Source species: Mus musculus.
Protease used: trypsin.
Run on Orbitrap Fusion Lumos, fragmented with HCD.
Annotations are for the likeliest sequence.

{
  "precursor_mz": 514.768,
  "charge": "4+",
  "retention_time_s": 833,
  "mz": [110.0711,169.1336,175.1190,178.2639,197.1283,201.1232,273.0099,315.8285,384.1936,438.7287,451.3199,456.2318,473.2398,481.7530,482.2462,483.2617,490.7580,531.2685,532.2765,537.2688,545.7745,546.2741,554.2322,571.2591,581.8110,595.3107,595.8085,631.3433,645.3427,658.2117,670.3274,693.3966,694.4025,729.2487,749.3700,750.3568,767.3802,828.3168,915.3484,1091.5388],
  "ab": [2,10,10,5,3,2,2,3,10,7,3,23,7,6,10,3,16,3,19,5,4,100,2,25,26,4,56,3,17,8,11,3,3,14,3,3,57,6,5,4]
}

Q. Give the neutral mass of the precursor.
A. Subtract 1.00728 from the m/z and multiply the result by 4: 2055.043 Da.

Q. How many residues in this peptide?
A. Length: 16 residues.

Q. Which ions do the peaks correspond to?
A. 175.1190 = y1 +R; 456.2318 = y4 +GSH; 571.2591 = y5 +D; 670.3274 = y6 +V; 767.3802 = y7 +P; 384.1936 = y7^2; 483.2617 = y9^2 +VV; 438.7287 = b5^2; 482.2462 = b6^2 +S; 1091.5388 = b7 +Q; 546.2741 = b7^2; 595.8085 = b8^2 +V; 645.3427 = b9^2 +V; 554.2322 = y5-NH3; 749.3700 = y7-H2O; 750.3568 = y7-NH3; 473.2398 = b6-H2O^2; 537.2688 = b7-H2O^2; 169.1336 = internal-VP-CO; 197.1283 = internal-VP; 110.0711 = imm. H

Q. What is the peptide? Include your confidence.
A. [+304.2071]-DRDGQSQVVPVDGSHR, 99%

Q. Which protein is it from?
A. Tenascin XB (Tnxb, A0A5F8MPH8), residues 2129 to 2144 (shared; other genes: 1).

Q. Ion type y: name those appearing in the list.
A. y1, y4, y5, y6, y7 and y9.